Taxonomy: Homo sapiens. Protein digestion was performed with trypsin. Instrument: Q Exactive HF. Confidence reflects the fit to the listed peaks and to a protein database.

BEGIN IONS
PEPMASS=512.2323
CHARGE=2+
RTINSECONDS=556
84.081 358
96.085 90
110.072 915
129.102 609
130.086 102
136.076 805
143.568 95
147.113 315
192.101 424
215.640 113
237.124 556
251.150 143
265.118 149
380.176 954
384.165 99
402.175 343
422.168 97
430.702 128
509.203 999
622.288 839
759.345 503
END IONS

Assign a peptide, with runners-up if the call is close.
1. YTHLSC[+57.0215]DK (0.99)

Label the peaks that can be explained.
84.08 Imm-K-NH3; 110.07 Imm-H; 129.10 y1-H2O+; 130.09 y1-NH3+; 136.08 Imm-Y; 147.11 y1+; 237.12 a2+; 251.15 internal HL; 265.12 b2+; 380.18 y6++; 384.17 b3-H2O+; 402.18 b3+; 422.17 y3+; 430.70 y7++; 509.20 y4+; 622.29 y5+; 759.35 y6+